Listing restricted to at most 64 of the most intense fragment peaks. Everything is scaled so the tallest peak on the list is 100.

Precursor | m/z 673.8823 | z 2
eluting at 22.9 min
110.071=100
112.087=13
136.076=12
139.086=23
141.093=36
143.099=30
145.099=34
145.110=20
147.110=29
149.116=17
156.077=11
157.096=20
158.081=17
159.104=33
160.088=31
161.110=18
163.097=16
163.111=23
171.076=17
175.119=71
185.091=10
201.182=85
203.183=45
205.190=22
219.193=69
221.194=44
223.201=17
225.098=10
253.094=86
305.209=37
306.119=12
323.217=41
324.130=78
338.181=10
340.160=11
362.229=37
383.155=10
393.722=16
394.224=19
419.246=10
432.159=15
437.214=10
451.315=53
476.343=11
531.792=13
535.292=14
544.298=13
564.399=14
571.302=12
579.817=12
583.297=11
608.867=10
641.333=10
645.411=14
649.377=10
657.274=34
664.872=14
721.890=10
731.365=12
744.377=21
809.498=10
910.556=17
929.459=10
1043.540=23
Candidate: DHALTSGTIK(+304.21)
Assignment confidence: 0.99
Could also be: nothing close
Mods: an iTRAQ 8-plex tag on K10; Molecular formula: C51[13C]7H99N16[15N]O19; Share of listed intensity explained: 25%; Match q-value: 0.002; Species: Penaeus vannamei; Residues the ladder does not order: D1-H2, S6-T8
Interpreted peaks: 451.32 = y1, 564.40 = y2, 809.50 = y5, 910.56 = y6, 253.09 = b2, 324.13 = b3, 437.21 = b4, 306.12 = b3-H2O, 225.10 = a2, 664.87 = precursor-H2O^2, 110.07 = imm H

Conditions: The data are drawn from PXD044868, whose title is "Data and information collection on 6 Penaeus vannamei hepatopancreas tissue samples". The material is from Penaeus vannamei. Recorded for this sample: material: hepatopancreas; treatment: white spot syndrome virus infection; time: 12 h post infection. Digestion enzyme: trypsin. Instrument used: Q Exactive HF.